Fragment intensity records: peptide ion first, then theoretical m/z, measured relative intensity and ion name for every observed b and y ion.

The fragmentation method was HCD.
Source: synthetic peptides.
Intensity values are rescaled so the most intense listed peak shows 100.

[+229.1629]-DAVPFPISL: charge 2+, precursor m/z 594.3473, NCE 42
  132.102[7] (y1)
  219.134[13] (y2)
  345.197[14] (b1)
  416.234[37] (b2)
  429.271[3] (y4)
  515.303[100] (b3)
  612.355[16] (b4)
  759.424[57] (b5)

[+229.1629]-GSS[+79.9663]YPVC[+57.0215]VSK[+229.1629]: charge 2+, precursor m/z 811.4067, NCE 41
  287.192[100] (b1)
  374.224[74] (b2)
  376.276[72] (y1)
  463.308[97] (y2)
  562.376[35] (y3)
  722.407[43] (y4)
  821.475[10] (y5)
  918.528[31] (y6)
  1081.591[4] (y7)

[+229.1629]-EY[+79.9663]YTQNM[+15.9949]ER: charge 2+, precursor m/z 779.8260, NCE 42
  175.119[100] (y1)
  304.162[35] (y2)
  359.213[59] (b1)
  602.242[43] (b2)
  765.306[52] (b3)
  866.353[21] (b4)
  994.412[25] (b5)
  1108.455[19] (b6)

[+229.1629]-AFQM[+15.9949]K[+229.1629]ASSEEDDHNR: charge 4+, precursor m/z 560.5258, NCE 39
  175.119[34] (y1)
  213.614[44] (y3^2)
  271.128[42] (y4^2)
  289.162[45] (y2)
  301.207[29] (b1)
  328.641[19] (y5^2)
  393.162[13] (y6^2)
  426.221[100] (y3)
  448.276[63] (b2)
  457.684[3] (y7^2)
  501.200[9] (y8^2)
  540.817[69] (b5^2)
  541.248[45] (y4)
  576.334[95] (b3)
  619.852[19] (b7^2)
  656.275[53] (y5)
  663.368[14] (b8^2)
  723.370[2] (b4)
  727.889[10] (b9^2)
  758.863[7] (y11^2)
  785.317[36] (y6)
  792.411[5] (b10^2)
  849.924[3] (b11^2)
  907.438[5] (b12^2)
  914.360[15] (y7)
  1001.392[17] (y8)
  1088.424[12] (y9)
  1159.461[6] (y10)

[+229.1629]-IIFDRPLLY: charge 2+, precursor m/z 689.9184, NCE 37
  182.081[12] (y1)
  295.165[24] (y2)
  343.254[100] (b1)
  437.771[71] (b5^2)
  456.338[76] (b2)
  486.297[6] (b6^2)
  505.302[18] (y4)
  542.839[29] (b7^2)
  599.381[35] (b8^2)
  603.407[35] (b3)
  661.403[100] (y5)
  718.434[82] (b4)
  776.430[6] (y6)
  874.535[12] (b5)
  923.499[29] (y7)
  1036.583[71] (y8)

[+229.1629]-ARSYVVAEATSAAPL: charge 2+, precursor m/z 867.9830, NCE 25
  229.155[48] (y2)
  300.192[7] (y3)
  553.314[3] (b8^2)
  588.832[4] (b9^2)
  630.346[1] (y7)
  639.356[7] (b10^2)
  682.872[11] (b11^2)
  718.391[35] (b12^2)
  753.909[100] (b13^2)
  802.436[3] (b14^2)
  806.472[1] (b5)
  905.541[2] (b6)
  1105.620[2] (b8)
  1176.657[2] (b9)
  1277.705[2] (b10)
  1364.737[1] (b11)
  1435.774[5] (b12)
  1506.811[22] (b13)

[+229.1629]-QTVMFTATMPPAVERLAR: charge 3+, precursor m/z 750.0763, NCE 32
  175.119[17] (y1)
  258.174[17] (y4^2)
  358.229[17] (b1)
  504.801[100] (y9^2)
  558.345[17] (b3)
  689.385[33] (b4)
  836.454[17] (b5)
  946.000[17] (y17^2)
  1008.595[50] (y9)

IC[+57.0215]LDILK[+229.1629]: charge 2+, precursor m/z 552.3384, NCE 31
  274.122[78] (b2)
  376.276[56] (y1)
  387.206[7] (b3)
  489.360[100] (y2)
  495.796[6] (y6^2)
  502.233[29] (b4)
  602.444[40] (y3)
  615.317[4] (b5)
  717.471[68] (y4)
  830.555[82] (y5)
  990.586[5] (y6)

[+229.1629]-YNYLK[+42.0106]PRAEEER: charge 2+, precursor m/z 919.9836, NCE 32
  175.119[77] (y1)
  304.162[100] (y2)
  393.234[26] (b1)
  433.204[35] (y3)
  507.276[22] (b2)
  633.284[14] (y5)
  666.849[13] (y10^2)
  670.340[31] (b3)
  703.885[12] (b9^2)
  723.870[6] (y11^2)
  768.406[19] (b10^2)
  783.424[28] (b4)
  832.928[53] (b11^2)
  886.438[21] (y7)
  953.529[62] (b5)
  1056.543[5] (y8)
  1406.763[16] (b9)
  1535.806[22] (b10)
  1664.848[15] (b11)

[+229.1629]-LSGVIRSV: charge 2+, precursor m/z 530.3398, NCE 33
  118.086[5] (y1)
  205.118[35] (y2)
  343.254[34] (b1)
  361.219[4] (y3)
  428.284[100] (b6^2)
  430.286[8] (b2)
  471.800[26] (b7^2)
  474.303[3] (y4)
  487.308[12] (b3)
  573.372[3] (y5)
  586.376[71] (b4)
  630.393[12] (y6)
  699.460[32] (b5)
  717.425[51] (y7)

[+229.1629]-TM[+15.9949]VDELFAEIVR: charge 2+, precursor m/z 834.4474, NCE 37
  175.119[100] (y1)
  274.187[12] (y2)
  331.218[59] (b1)
  387.271[53] (y3)
  478.253[12] (b2)
  516.314[6] (y4)
  587.351[6] (y5)
  692.349[12] (b4)
  734.420[12] (y6)
  821.391[18] (b5)
  847.504[29] (y7)
  934.475[35] (b6)
  976.546[88] (y8)
  1081.544[6] (b7)
  1091.573[29] (y9)
  1152.581[6] (b8)
  1190.642[29] (y10)
  1281.623[12] (b9)

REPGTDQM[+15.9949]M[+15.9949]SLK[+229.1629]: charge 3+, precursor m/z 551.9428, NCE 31
  286.151[49] (b2)
  328.654[4] (b6^2)
  362.217[11] (y4^2)
  376.276[100] (y1)
  392.683[14] (b7^2)
  435.735[16] (y5^2)
  440.225[6] (b4)
  466.201[43] (b8^2)
  489.360[69] (y2)
  539.718[6] (b9^2)
  541.273[14] (b5)
  576.392[83] (y3)
  583.234[6] (b10^2)
  656.300[51] (b6)
  684.839[14] (y10^2)
  723.427[29] (y4)
  784.358[51] (b7)
  870.463[4] (y5)
  931.394[22] (b8)
  1165.461[2] (b10)

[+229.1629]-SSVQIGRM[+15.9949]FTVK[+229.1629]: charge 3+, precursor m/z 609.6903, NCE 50
  317.202[28] (b1)
  376.276[64] (y1)
  404.234[82] (b2)
  475.344[33] (y2)
  479.288[7] (b7^2)
  503.303[79] (b3)
  542.313[3] (y7^2)
  576.392[24] (y3)
  631.361[100] (b4)
  723.460[12] (y4)
  744.445[19] (b5)
  801.467[18] (b6)
  1104.603[2] (b8)
  1251.672[4] (b9)

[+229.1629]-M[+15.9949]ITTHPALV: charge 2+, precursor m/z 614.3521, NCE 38
  231.170[37] (y2)
  302.207[6] (y3)
  377.206[9] (b1)
  399.260[47] (y4)
  415.226[100] (b5^2)
  463.752[18] (b6^2)
  490.290[7] (b2)
  499.271[71] (b7^2)
  536.319[2] (y5)
  555.813[9] (b8^2)
  591.337[16] (b3)
  637.367[2] (y6)
  692.385[52] (b4)
  829.444[36] (b5)
  851.499[1] (y8)